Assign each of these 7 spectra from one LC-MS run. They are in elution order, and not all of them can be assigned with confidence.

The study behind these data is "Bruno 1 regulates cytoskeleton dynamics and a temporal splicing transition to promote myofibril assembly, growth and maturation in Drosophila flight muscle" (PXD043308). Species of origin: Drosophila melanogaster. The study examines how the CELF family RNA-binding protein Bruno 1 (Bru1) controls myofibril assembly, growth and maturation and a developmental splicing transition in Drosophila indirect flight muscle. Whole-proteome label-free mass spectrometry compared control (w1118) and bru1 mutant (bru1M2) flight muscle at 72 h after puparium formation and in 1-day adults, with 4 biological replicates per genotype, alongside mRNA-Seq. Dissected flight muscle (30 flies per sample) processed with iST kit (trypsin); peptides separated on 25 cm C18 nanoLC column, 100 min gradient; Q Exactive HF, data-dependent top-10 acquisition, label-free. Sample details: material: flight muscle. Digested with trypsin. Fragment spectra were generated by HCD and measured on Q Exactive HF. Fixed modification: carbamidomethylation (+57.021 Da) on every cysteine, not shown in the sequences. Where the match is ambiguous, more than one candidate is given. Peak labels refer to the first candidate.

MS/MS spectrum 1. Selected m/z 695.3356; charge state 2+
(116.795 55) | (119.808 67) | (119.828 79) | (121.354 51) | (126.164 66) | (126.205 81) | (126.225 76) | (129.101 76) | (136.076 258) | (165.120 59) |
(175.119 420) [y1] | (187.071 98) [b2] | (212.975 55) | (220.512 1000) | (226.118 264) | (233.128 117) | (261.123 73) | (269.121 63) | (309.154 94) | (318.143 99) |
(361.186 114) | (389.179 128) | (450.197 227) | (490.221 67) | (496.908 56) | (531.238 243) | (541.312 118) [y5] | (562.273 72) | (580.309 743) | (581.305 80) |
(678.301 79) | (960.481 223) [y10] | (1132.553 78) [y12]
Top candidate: DAATASSSASPAPTR (favoured)
Precursor neutral mass: 1388.657 Da

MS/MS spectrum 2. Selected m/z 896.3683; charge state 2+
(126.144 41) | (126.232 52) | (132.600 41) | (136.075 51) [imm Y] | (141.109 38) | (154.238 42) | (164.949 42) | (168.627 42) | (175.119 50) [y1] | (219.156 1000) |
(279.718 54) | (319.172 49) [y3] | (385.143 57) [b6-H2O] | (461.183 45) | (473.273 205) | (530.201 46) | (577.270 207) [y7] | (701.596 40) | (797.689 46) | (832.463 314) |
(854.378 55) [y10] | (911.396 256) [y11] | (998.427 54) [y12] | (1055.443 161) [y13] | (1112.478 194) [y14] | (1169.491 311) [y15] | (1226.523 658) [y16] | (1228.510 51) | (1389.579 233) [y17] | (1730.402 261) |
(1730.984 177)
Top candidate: GGSGGSYGGGGSGGGYGGGSGSR (secure)
PTMs: none
Precursor neutral mass: 1790.722 Da
Residues whose order the peaks leave open: G1-S6, G14-Y16, G17-S20, G21-S22

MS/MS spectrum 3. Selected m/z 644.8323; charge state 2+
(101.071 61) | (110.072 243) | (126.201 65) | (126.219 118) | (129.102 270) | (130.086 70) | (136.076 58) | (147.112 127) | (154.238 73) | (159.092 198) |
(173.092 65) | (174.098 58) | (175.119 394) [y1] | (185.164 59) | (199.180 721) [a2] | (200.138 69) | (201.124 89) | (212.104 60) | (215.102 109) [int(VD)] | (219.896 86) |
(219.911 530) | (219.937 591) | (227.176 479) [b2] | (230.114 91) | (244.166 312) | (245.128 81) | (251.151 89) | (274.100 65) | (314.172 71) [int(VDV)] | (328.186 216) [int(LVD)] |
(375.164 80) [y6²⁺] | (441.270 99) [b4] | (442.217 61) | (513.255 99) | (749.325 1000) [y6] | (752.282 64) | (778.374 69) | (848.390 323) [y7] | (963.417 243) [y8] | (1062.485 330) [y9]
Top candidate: ILVDVPCTTDR (probable)
PTMs: only the fixed ones
Precursor neutral mass: 1287.650 Da
Residues whose order the peaks leave open: P6-D10

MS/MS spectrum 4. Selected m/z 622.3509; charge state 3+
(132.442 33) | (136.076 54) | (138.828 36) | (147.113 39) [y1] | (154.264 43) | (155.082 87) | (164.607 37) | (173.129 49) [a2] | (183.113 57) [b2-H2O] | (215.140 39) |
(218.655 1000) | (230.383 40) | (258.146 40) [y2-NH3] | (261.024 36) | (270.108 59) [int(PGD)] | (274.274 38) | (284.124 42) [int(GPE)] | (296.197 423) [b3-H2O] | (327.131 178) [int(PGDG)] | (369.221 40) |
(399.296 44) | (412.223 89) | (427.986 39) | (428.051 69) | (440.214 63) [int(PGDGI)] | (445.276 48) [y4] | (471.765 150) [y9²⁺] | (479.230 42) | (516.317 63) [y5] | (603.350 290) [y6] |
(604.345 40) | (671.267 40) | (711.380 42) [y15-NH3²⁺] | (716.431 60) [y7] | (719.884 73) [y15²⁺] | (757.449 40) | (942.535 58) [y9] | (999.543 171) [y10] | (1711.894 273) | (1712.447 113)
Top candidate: VTLIPGDGIGPEISAAVQK (probable)
PTMs: none
Precursor neutral mass: 1864.031 Da
Residues whose order the peaks leave open: V1-I4, P5-I9, P11-E12, A16-Q18

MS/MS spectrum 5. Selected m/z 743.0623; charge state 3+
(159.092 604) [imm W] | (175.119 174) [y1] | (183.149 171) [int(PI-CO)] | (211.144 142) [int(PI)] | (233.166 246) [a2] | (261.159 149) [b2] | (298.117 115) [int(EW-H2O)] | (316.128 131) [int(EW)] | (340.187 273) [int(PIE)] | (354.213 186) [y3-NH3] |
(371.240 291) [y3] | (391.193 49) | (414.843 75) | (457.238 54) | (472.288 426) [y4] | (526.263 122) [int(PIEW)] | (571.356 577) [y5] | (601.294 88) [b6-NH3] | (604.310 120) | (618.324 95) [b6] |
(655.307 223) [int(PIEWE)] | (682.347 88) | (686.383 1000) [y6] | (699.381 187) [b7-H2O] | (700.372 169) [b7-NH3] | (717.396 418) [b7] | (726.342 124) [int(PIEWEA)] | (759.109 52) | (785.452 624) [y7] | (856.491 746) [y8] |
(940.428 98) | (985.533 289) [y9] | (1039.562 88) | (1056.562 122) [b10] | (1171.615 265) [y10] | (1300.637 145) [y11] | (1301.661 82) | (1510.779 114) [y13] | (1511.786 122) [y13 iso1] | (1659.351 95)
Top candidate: IFTAANVPIEWEAVDVTPVR (secure)
PTMs: none
Precursor neutral mass: 2226.165 Da
Residues whose order the peaks leave open: I1-F2, T3-N6, P8-I9, P18-V19

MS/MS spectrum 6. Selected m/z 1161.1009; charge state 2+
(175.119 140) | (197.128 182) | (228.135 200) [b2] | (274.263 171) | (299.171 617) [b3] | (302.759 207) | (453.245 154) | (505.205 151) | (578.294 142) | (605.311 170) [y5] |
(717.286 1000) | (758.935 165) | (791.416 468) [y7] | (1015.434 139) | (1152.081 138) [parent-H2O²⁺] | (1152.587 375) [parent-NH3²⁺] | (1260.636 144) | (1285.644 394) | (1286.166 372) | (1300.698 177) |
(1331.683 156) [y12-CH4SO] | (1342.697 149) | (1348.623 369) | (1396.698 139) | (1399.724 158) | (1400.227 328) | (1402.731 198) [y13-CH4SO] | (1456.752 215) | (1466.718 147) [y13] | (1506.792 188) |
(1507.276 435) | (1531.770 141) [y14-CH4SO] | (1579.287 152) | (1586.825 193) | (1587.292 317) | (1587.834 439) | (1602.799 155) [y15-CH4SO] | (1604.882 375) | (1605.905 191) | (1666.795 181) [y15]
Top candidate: INALTAAAEAACM[Oxidation]ILSVDETIK (probable)
PTMs: oxidation on M13
Precursor neutral mass: 2320.187 Da
Residues whose order the peaks leave open: I1-N2, L4-A7, A8-E9, A10-L15, S16-V17, D18-K22

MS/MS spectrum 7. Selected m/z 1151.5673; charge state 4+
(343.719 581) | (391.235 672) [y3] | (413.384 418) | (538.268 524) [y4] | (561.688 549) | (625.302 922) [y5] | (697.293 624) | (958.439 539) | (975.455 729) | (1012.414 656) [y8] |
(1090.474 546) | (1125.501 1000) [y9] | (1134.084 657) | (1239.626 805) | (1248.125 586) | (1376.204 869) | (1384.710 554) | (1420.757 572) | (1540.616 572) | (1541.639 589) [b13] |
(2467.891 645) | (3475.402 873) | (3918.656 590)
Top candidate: EGIEWTFIDFGMDLQLCIDLIEKPMGILSILEEESM[Oxidation]FPK (uncertain)
Precursor neutral mass: 4602.240 Da